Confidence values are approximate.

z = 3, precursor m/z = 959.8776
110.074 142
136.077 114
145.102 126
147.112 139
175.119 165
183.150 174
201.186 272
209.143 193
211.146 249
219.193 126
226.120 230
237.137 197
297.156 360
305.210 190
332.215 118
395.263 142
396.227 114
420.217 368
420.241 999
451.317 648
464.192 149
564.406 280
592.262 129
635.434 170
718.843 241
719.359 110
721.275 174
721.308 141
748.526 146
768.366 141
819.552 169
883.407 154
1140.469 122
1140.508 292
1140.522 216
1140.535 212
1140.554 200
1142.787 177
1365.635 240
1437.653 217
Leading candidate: [iTRAQ8plex]-DPGGHDQEPQAVLSPLIAIALK[iTRAQ8plex]
Certainty: 99%
Calculated monoisotopic mass: 2876.6221 Da
Precursor mass error: -3.9 ppm
Measured neutral mass: 2876.611 Da
Annotation:
110.074 142 imm(H)
136.077 114 unknown
145.102 126 unknown
147.112 139 unknown
175.119 165 unknown
183.150 174 unknown
201.186 272 unknown
209.143 193 unknown
211.146 249 unknown
219.193 126 unknown
226.120 230 internal-PQ
237.137 197 unknown
297.156 360 internal-PQA
305.210 190 unknown
332.215 118 unknown
395.263 142 internal-PLIA
396.227 114 internal-PQAV
420.217 368 unknown
420.241 999 b1
451.317 648 y1
464.192 149 internal-PGGHD
564.406 280 y2
592.262 129 unknown
635.434 170 y3
718.843 241 b11++
719.359 110 unknown
721.275 174 unknown
721.308 141 unknown
748.526 146 y4
768.366 141 b12++
819.552 169 y5
883.407 154 b6
1140.469 122 unknown
1140.508 292 unknown
1140.522 216 b8
1140.535 212 unknown
1140.554 200 unknown
1142.787 177 y8
1365.635 240 b10
1437.653 217 unknown

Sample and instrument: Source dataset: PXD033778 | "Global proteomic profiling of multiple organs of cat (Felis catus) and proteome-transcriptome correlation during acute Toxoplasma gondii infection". Species of origin: Felis catus. Conditions of this sample: time: 7 days post-infection. Proteolysis was carried out with trypsin. Acquisition instrument: TripleTOF 5600.